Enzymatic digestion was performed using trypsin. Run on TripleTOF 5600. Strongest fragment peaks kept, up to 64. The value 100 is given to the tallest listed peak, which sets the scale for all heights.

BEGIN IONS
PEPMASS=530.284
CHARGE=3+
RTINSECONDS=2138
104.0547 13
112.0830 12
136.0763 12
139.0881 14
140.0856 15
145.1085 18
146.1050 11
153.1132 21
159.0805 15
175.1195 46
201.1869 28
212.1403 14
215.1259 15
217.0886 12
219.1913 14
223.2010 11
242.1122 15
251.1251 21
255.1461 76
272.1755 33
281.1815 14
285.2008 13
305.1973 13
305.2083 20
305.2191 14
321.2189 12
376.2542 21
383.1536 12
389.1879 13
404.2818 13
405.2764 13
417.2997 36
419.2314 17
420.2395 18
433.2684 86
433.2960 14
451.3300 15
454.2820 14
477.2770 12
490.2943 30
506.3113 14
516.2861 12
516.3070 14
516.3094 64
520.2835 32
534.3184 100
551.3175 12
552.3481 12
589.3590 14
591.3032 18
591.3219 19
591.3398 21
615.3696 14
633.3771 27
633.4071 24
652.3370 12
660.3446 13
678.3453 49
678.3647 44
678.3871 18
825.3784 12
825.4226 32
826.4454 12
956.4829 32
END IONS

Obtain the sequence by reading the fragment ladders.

The neutral mass calculated from the precursor m/z 530.284 and charge 3+ is 1587.830 Da.

y series read C-terminus first; origin at water plus a proton (19.018):
y1 175.1195: +156.1017 = R
y2 272.1755: +97.0560 = P
y4 520.2835: +248.1080 = a gap consistent with F + T
y5 591.3219: +71.0384 = A
y6 678.3647: +87.0428 = S
y7 825.4226: +147.0579 = F
y8 956.4829: +131.0603 = M
From the last y ion to the intact peptide (MH+): 632.35 = residues not identified by this step

b series, read from the N-terminus, beginning at a proton (1.007):
b1 433.2684: +432.2611 = Q with the terminal +304.21
b2 534.3184: +101.0500 = T
b3 633.3771: +99.0587 = V

Together the steps give [+304.2054]-QTVMFSA(248.1080 Da)PR, with each open stretch written as its mass.

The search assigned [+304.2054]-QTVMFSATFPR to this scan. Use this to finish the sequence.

- TF: calculated 248.116, observed 248.1080
Its calculated mass is 1587.839 Da, and the precursor gives 1587.830.

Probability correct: 99%
Assignments: 104.0547 is immonium M | 175.1195 is y1 | 255.1461 is y2-NH3 | 272.1755 is y2 | 405.2764 is a1 | 433.2684 is b1 | 516.3094 is b2-H2O | 520.2835 is y4 | 534.3184 is b2 | 591.3219 is y5 | 615.3696 is b3-H2O | 633.3771 is b3 | 660.3446 is y6-H2O | 678.3647 is y6 | 825.4226 is y7 | 956.4829 is y8